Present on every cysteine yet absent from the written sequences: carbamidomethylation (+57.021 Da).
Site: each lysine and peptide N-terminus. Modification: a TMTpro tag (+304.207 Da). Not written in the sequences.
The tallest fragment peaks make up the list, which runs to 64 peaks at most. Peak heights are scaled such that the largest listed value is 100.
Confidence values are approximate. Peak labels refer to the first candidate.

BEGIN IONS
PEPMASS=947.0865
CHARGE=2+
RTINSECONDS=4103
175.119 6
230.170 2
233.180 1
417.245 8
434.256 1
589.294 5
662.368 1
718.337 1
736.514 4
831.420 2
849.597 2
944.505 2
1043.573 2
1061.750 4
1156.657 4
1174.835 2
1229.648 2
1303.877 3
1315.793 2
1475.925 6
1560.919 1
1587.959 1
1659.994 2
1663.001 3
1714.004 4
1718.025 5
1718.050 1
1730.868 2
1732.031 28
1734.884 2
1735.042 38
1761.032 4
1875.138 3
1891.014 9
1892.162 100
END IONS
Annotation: y3 417.25; y1 175.12; y5 589.29; y10 1156.66; y8 944.51; y9 1043.57; y7 831.42; y6 718.34
Hits:
1. KLVIIEGDLER (90%)
Modified residues: only the fixed ones | Molecular formula: C73[13C]14H151N17[15N]4O24 | Calculated mass: 1892.1592 Da | Mass error: -0.4 ppm | Explained intensity: 11% | Neutral mass: 1892.158 Da | Residues the ladder does not order: G7-D8, L9-E10

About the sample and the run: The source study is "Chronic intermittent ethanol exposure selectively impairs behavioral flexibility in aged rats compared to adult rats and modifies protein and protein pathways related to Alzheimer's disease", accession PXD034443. Material from Rattus norvegicus was analysed. Sample conditions: material: hippocampus; time: aged (70 weeks old at start); tmt mix: ethanol gavage and water gavage rats; fraction: 8. Digestion was done with trypsin. Tandem mass spectra were obtained on Q Exactive HF.